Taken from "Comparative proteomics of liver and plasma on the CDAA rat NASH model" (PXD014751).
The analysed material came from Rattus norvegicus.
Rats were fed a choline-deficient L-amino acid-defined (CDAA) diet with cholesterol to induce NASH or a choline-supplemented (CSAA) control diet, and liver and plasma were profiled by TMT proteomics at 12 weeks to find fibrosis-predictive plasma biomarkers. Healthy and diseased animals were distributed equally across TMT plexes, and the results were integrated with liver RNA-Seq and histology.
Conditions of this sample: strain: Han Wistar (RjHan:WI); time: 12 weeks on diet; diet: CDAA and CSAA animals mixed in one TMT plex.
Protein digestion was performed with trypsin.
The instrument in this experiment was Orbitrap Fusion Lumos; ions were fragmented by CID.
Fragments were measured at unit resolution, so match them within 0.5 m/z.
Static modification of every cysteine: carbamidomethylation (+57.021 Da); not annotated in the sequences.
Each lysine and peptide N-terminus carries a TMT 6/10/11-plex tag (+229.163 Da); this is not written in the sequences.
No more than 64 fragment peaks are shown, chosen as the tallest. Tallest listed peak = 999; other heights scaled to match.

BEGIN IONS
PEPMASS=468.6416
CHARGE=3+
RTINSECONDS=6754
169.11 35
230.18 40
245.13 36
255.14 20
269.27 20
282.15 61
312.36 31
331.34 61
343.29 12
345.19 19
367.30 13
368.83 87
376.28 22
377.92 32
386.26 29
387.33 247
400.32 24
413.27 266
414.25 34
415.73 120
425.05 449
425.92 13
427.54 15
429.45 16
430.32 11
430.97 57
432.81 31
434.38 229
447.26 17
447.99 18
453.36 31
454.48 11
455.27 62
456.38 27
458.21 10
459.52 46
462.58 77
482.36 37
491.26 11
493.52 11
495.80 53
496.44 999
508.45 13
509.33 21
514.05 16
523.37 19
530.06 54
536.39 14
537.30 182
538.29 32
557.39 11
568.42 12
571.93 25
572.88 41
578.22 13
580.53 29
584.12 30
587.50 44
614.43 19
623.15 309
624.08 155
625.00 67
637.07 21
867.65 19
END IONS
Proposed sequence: IGHPKPALL
How sure: near certain
Molecular formula: C61[13C]8H116N14[15N]2O14; Error: -2.6 ppm; Share of listed intensity explained: 56%; Protein match: Tryptophan--tRNA ligase, cytoplasmic (Wars1, Q6P7B0); Location: 331-339; Protein's organism: Rattus norvegicus; Observed mass: 1402.903 Da; Specificity: one end was not made by the enzyme; Stretches of unproven order: I1-G2, P4-K5, P6-A7
Peak assignments:
- y(2), 245.13
- y(4), 413.27
- y(6)++, 434.38
- b(2), 400.32
- b(3), 537.30
- b(5)++, 496.44
- b(7)++, 580.53
- b(7)+++, 387.33
- b(8)++, 637.07
- b(8)+++, 425.05
- a(3), 509.33
- y(4) iso1, 414.25
- b(3) iso1, 538.29